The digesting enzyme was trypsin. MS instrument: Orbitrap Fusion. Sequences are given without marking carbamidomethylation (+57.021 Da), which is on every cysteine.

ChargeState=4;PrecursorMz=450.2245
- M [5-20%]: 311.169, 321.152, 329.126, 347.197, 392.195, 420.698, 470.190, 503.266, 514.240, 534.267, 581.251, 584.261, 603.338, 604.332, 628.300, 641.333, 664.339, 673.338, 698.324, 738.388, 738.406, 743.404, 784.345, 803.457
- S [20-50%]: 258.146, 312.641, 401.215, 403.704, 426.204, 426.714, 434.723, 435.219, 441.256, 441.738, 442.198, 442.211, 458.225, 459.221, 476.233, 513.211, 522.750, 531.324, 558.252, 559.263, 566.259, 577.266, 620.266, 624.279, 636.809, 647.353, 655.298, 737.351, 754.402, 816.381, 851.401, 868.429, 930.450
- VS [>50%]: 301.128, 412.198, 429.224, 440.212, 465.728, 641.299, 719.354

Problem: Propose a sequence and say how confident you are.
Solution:
1. KYHPDLNPNDKEAEK | high, 99%

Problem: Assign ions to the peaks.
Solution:
258.146	y(2)-H2O
301.128	int. YH
312.641	b(5)-NH3^2
321.152	b(5)^2
347.197	y(3)
412.198	b(3)-NH3
426.204	b(7)-NH3^2
429.224	b(3)
434.723	b(7)^2
440.212	int. PDLN
458.225	y(4)-H2O
465.728	y(8)^2
476.233	y(4)
513.211	int. YHPD
514.240	y(9)-NH3^2
522.750	y(9)^2
604.332	y(5)
624.279	b(5)-NH3
628.300	y(11)-NH3^2
636.809	y(11)^2
641.299	b(5)
719.354	y(6)
737.351	b(6)-NH3
816.381	y(7)-NH3
851.401	b(7)-NH3
868.429	b(7)
930.450	y(8)

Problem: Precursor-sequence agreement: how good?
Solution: The calculated m/z is 450.2246, so the error is -0.2 ppm.

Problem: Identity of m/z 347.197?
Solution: Identity of m/z 347.197: y(3) - the last 3 residues (AEK), charge 1+.